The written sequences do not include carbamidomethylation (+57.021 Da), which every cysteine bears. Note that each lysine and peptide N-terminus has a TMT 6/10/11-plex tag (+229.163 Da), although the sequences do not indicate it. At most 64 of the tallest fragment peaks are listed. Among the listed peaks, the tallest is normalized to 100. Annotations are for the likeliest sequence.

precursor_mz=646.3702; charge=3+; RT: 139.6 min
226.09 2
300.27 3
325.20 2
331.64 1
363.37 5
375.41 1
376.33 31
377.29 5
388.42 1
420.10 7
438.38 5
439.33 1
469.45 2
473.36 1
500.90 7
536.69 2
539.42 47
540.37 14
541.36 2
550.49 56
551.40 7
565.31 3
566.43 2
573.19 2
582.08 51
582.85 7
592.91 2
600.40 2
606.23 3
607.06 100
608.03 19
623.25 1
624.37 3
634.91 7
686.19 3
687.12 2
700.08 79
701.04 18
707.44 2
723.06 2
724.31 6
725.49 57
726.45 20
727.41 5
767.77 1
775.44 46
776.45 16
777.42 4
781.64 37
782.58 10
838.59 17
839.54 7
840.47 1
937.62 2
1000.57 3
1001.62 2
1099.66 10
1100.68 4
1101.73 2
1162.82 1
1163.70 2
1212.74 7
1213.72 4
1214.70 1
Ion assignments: 376.33 (y1); 539.42 (y2); 725.49 (y3); 363.37 (y3²⁺); 838.59 (y4); 937.62 (y5); 582.08 (y7²⁺); 565.31 (b3); 775.44 (b5); 1000.57 (b7); 500.90 (b7²⁺); 1099.66 (b8); 550.49 (b8²⁺); 1212.74 (b9); 607.06 (b9²⁺); 700.08 (b10²⁺); 781.64 (b11²⁺); 377.29 (y1 isotope); 540.37 (y2 isotope); 726.45 (y3 isotope); 776.45 (b5 isotope); 839.54 (y4 isotope); 1001.62 (b7 isotope); 1100.68 (b8 isotope); 1213.72 (b9 isotope)
Peptide call: N[+0.9840]GYPIPQVIWYK (prob. 95%)
Modifications: deamidation on N1
Elemental formula: C89[13C]8H143N17[15N]2O22
Calculated monoisotopic mass: 1936.0864 Da
Backbone bonds with an ion: 7 of 11
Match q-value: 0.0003
Species: Homo sapiens
Observed mass: 1936.089 Da

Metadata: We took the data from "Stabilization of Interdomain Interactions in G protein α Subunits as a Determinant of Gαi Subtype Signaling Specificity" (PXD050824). Origin (species): Homo sapiens. Proteolytic enzyme: trypsin. Run on Orbitrap Fusion, fragmented with CID. Fragments were measured at unit resolution, so match them within 0.5 m/z.